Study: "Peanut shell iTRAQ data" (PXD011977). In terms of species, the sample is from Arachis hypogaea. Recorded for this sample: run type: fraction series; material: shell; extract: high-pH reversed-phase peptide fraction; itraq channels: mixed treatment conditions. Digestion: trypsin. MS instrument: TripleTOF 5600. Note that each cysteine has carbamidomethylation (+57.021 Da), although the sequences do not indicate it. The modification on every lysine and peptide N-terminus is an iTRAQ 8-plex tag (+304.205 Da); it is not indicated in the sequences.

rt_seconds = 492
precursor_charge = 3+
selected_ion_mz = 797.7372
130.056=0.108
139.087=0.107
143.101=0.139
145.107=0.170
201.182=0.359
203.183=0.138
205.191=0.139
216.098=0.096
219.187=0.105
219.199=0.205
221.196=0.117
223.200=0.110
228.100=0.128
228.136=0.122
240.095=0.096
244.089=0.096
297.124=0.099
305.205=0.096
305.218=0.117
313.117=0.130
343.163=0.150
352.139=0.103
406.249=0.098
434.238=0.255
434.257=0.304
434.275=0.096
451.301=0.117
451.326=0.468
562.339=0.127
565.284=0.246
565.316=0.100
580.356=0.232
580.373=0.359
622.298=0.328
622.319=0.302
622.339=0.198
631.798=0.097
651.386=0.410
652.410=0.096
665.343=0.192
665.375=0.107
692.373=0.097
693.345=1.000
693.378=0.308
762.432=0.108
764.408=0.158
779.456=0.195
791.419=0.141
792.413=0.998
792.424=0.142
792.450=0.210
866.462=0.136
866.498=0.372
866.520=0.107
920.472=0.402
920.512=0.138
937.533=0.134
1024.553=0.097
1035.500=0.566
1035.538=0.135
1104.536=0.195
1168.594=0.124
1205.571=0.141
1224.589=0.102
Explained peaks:
451.326 y(1)
580.356 y(2)
651.386 y(3)
779.456 y(4)
866.498 y(5)
937.533 y(6)
1024.553 y(7)
1168.594 y(9)
434.257 b(1)
622.319 b(3)
693.345 b(4)
792.424 b(5)
920.472 b(6)
1035.500 b(7)
562.339 y(2)-18
762.432 y(4)-17
920.512 y(6)-17
1104.536 b(8)-18
1205.571 b(9)-18
216.098 SQ internal
343.163 VQD internal
Putative peptide: EMGAVQDSTGSSASQAEK, confident, 99%
Mods: only the fixed ones
Elemental formula: C83[13C]14H163N27[15N]2O38S
Calculated mass: 2390.1845 Da
Backbone bonds with an ion: 14 of 17
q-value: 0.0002